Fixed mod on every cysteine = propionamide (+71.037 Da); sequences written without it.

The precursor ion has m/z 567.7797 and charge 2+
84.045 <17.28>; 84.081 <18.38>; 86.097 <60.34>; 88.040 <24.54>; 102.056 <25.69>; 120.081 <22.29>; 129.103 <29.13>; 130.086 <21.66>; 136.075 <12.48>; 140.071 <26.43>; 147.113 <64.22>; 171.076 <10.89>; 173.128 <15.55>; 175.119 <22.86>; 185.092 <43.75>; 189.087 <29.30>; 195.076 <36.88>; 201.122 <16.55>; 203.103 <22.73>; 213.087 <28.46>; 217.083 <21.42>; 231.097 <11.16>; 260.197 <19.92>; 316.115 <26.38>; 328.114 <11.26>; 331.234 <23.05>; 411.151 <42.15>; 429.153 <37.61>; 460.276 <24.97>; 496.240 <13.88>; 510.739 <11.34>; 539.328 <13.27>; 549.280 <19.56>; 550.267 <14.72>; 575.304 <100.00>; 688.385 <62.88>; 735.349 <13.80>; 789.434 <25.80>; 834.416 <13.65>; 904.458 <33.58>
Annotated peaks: 147.113 [y1 +K], 260.197 [y2 +I], 331.234 [y3 +A], 460.276 [y4 +E], 575.304 [y5 +D], 688.385 [y6 +L], 789.434 [y7 +T], 904.458 [y8 +D], 231.097 [b2 +ET], 129.103 [y1-H2O], 130.086 [y1-NH3], 213.087 [b2-H2O], 328.114 [b3-H2O], 102.056 [a1], 203.103 [a2], 189.087 [internal TD-CO], 217.083 [internal TD], 316.115 [internal DEA], 84.045 [Imm-E-H2O], 84.081 [Imm-K-NH3], 86.097 [Imm-L/I], 88.040 [Imm-D]
Candidates:
1. ETDTLDEAIK - very strong
Formula: C47H79N11O21
Theoretical neutral mass: 1133.5452 Da
Bonds covered: 8 of 9
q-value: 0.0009
Precursor neutral mass: 1133.545 Da
Cleavage: one end was not made by the enzyme

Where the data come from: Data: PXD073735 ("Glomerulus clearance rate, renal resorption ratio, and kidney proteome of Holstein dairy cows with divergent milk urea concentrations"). Organism(s): Bos taurus. Recorded for this sample: strain: German Holstein; material: kidney cortex and medulla; medium: total mixed ration, 15% crude protein. Proteins were digested with trypsin. The instrument was Q Exactive HF.